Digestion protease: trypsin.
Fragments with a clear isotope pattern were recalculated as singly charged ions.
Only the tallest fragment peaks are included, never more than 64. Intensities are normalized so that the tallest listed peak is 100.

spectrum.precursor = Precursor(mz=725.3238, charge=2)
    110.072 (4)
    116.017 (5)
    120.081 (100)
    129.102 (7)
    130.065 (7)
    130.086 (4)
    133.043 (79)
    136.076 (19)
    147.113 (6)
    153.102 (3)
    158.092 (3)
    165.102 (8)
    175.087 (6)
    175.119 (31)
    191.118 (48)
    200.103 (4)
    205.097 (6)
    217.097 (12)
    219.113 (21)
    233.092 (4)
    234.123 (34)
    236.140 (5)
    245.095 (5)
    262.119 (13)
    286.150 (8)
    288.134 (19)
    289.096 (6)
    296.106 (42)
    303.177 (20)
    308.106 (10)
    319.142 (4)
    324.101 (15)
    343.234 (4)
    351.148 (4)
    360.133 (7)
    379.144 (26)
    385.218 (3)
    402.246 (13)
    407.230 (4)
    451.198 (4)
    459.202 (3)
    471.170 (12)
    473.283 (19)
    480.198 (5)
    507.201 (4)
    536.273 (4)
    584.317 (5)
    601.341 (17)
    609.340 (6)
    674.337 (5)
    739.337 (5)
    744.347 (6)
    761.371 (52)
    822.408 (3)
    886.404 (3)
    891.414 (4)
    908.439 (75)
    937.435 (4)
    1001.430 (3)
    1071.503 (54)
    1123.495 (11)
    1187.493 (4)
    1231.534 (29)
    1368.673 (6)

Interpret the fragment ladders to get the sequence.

Neutral mass 1448.633 Da (precursor m/z 725.3238, 2+).

Series: y; read from: C-terminus; start: water plus a proton (19.018):
y1 175.119: +156.101 = R
y2 303.177: +128.058 = Q
y3 402.246: +99.069 = V
y4 473.283: +71.037 = A
y5 601.341: +128.058 = Q
y6 761.371: +160.030 = C(+57.02)
y7 908.439: +147.068 = F
y8 1071.503: +163.064 = Y
y9 1231.534: +160.031 = C(+57.02)
Mass difference, last y ion to MH+: 218.11 = a gap that could be A + F

b series, read from the N-terminus, beginning at a proton (1.007):
b2 219.113: +218.106 = a gap that could be A + F
b3 379.144: +160.031 = C(+57.02)

These steps get as far as [218.106]C[Carbamidomethyl]YFC[Carbamidomethyl]QAVQR, leaving the gaps open.

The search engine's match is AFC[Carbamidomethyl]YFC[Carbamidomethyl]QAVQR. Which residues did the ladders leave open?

218.106 = AF (calculated 218.106)
Its calculated mass is 1448.633 Da, and the precursor gives 1448.633.

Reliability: 0.99
Annotation: 175.12 y1; 303.18 y2; 402.25 y3; 473.28 y4; 601.34 y5; 761.37 y6; 908.44 y7; 1071.50 y8; 1231.53 y9; 219.11 b2; 379.14 b3; 158.09 y1-NH3; 286.15 y2-NH3; 385.22 y3-NH3; 584.32 y5-NH3; 744.35 y6-NH3; 891.41 y7-NH3; 191.12 a2; 351.15 a3; 200.10 internal QA; 289.10 internal C[Carbamidomethyl]Q; 296.11 internal C[Carbamidomethyl]Y-CO; 308.11 internal FC[Carbamidomethyl]; 324.10 internal C[Carbamidomethyl]Y; 360.13 internal C[Carbamidomethyl]QA; 459.20 internal C[Carbamidomethyl]QAV; 471.17 internal FC[Carbamidomethyl]Y; 507.20 internal FC[Carbamidomethyl]QA; 120.08 imm(F); 133.04 imm(C(cam)); 136.08 imm(Y)